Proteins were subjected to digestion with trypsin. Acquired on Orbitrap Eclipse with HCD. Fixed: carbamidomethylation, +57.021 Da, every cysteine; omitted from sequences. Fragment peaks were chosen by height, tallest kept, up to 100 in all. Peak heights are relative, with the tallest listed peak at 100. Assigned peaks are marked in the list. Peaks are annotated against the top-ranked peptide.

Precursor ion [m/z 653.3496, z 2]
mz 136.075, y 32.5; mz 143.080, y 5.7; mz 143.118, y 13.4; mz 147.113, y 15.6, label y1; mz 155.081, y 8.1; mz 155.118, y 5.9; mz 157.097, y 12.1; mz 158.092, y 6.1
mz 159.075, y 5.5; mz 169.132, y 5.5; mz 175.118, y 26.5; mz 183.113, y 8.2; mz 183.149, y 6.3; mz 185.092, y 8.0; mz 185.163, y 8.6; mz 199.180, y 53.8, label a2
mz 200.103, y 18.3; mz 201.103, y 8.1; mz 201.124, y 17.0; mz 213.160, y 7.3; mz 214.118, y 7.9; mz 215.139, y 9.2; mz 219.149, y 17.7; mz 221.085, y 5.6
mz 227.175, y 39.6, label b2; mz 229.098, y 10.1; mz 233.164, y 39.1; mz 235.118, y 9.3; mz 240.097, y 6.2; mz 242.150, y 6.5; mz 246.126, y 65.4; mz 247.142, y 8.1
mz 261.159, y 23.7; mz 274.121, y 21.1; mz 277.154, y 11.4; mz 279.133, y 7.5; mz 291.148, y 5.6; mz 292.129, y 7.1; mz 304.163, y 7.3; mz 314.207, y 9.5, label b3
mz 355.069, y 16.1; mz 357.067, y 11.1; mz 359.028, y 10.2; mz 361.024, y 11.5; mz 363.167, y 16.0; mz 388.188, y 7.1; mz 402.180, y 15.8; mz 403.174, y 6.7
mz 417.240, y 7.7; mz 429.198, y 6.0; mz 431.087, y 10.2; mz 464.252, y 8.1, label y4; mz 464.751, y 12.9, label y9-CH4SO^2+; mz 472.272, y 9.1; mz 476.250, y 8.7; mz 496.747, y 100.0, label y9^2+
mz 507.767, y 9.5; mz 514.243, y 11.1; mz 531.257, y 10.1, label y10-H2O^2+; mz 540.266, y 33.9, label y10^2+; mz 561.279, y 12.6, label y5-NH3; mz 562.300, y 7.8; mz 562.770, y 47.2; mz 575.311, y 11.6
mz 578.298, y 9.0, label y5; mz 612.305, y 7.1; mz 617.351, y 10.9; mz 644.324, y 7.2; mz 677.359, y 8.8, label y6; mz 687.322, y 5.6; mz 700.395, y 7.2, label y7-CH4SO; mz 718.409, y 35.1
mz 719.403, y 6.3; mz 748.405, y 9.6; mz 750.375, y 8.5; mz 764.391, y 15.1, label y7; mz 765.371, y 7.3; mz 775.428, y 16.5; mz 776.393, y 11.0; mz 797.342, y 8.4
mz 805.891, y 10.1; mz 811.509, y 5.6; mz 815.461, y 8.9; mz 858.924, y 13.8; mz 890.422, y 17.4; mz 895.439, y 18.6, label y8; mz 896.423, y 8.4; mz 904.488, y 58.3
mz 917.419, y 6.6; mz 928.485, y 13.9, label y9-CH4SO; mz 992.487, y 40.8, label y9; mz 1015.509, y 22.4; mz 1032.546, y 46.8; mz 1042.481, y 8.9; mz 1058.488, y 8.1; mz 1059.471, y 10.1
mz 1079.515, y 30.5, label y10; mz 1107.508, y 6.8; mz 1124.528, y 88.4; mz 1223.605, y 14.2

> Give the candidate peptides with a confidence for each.
LLSPMSVNAVM(ox)K
Reliability: firm, 99%

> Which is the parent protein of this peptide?
T-complex protein 1 subunit delta (Cct4, A0A8C2MDL6), residues 182 to 193.

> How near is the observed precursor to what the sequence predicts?
The computed m/z is 653.3489; the error is therefore +1.1 ppm.

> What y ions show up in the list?
y1, y4, y5, y6, y7, y8, y9 and y10.